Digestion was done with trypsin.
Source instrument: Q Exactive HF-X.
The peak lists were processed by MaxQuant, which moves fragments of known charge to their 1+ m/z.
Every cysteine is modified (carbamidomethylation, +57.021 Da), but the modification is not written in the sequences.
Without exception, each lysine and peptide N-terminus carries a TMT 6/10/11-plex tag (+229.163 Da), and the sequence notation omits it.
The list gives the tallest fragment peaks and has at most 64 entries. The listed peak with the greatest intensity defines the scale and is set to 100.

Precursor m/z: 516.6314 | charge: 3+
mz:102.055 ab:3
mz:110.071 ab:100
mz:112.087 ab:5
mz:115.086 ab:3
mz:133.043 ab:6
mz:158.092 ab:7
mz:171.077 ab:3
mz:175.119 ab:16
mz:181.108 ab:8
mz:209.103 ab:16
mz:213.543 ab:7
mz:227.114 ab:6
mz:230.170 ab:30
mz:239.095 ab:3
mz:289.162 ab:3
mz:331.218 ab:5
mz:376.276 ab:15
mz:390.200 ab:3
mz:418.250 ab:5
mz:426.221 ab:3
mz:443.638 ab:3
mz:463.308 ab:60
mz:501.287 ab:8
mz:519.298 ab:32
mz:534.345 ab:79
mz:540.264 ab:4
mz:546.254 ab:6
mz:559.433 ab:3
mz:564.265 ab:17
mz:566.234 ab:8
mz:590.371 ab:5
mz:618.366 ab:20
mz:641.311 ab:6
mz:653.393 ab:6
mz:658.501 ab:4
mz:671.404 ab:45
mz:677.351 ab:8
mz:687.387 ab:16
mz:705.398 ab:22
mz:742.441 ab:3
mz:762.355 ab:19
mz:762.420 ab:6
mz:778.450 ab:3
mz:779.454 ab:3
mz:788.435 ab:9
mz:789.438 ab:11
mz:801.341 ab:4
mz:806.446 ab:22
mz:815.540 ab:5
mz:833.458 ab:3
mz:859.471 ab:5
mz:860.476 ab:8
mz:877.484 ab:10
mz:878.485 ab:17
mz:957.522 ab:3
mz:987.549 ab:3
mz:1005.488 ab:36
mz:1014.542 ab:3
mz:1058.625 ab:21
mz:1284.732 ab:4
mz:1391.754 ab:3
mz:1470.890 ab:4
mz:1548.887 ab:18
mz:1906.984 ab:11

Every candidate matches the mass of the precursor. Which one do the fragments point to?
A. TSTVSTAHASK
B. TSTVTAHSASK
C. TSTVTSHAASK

(A)

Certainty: 0.99
Labelled peaks: 376.276 = y1 | 463.308 = y2 | 534.345 = y3 | 671.404 = y4 | 742.441 = y5 | 331.218 = b1 | 418.250 = b2 | 519.298 = b3 | 618.366 = b4 | 705.398 = b5 | 806.446 = b6 | 877.484 = b7 | 1014.542 = b8 | 653.393 = y4-H2O | 501.287 = b3-H2O | 687.387 = b5-H2O | 788.435 = b6-H2O | 859.471 = b7-H2O | 590.371 = a4 | 778.450 = a6 | 181.108 = int(AH-CO) | 209.103 = int(AH) | 110.071 = immonium H | 230.170 = tag ion